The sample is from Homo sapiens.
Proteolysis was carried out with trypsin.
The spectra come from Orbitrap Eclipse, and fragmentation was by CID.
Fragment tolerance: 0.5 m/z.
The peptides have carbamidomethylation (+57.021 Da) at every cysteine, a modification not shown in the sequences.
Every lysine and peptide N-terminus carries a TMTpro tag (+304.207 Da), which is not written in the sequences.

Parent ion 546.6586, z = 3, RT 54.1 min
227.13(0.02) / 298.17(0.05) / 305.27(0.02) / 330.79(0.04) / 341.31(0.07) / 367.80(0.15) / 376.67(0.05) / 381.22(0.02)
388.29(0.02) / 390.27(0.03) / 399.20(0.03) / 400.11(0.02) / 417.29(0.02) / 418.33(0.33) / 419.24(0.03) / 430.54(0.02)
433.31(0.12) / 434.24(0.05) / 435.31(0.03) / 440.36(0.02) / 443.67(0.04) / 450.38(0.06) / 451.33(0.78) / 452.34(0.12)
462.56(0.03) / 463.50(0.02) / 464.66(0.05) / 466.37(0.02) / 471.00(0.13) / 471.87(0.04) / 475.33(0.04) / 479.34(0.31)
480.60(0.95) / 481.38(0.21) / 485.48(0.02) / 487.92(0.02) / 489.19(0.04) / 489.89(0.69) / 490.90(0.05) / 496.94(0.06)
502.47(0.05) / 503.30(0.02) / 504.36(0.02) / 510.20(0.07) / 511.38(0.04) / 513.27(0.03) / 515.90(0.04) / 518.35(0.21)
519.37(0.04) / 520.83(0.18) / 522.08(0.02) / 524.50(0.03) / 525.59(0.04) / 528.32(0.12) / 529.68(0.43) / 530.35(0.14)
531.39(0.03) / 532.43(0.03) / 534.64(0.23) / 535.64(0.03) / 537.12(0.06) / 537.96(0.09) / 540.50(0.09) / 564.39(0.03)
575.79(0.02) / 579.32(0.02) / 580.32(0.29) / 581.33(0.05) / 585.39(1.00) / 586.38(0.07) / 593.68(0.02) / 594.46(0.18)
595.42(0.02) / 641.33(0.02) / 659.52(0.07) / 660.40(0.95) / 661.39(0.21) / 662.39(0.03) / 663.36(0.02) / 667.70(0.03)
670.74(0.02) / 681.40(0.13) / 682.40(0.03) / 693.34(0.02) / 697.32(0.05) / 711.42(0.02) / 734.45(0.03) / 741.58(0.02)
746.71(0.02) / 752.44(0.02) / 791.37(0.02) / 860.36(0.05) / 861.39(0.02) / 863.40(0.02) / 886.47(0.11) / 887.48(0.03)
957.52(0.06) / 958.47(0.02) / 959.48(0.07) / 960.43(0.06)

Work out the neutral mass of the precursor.
1636.954 Da = 3 × (m/z − 1.00728).

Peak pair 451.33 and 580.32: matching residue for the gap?
A residue mass of 129.04, that of glutamate (E), matches the observed gap of 128.99.

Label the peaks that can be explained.
451.33 y1, 580.32 y2, 681.40 y3, 752.44 y4, 376.67 y4 2+, 489.89 y6 2+, 660.40 b3, 886.47 b5, 957.52 b6, 479.34 b6 2+, 529.68 b7 2+, 594.46 b8 2+, 433.31 y1-H2O, 367.80 y4-H2O 2+, 520.83 b7-H2O 2+, 585.39 b8-H2O 2+, 452.34 y1 isotope, 581.33 y2 isotope, 661.39 b3 isotope, 682.40 y3 isotope, 887.48 b5 isotope, 958.47 b6 isotope

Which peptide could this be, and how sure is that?
1. ELIPEATEK, probability 99%